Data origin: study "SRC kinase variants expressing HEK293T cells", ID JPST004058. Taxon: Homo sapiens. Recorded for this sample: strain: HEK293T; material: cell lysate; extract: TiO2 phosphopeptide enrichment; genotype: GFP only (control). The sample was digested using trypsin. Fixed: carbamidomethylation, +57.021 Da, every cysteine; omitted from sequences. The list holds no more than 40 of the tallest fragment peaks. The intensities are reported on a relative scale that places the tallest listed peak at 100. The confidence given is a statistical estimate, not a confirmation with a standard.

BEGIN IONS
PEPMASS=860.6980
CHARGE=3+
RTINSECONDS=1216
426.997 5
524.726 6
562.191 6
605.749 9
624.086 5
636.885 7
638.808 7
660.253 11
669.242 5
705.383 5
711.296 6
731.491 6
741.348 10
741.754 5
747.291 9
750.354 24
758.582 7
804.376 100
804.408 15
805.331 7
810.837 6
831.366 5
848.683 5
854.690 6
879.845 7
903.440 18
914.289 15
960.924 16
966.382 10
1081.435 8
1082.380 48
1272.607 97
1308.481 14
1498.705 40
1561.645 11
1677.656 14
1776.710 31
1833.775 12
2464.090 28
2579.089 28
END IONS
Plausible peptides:
- QENSSNSS(+79.97)PAPEPNSAVPSDGTEAK (0.85)
- another sequence or form (0.15)
Share of listed intensity explained: 65%; Cleavages seen: 7 of 24; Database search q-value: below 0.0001; From protein: B-cell CLL/lymphoma 7 protein family member A (BCL7A, Q4VC05); Taxon: Homo sapiens; Precursor neutral mass: 2579.072 Da
Ions assigned: 660.253 is b6; 741.348 is y15-NH3²⁺; 747.291 is b7; 804.376 is y8; 854.690 is precursor-H2O³⁺; 903.440 is y9; 914.289 is b8; 960.924 is y19²⁺; 1082.380 is b10; 1272.607 is y13; 1308.481 is b12; 1498.705 is y15; 1677.656 is b16; 1776.710 is b17; 1833.775 is y18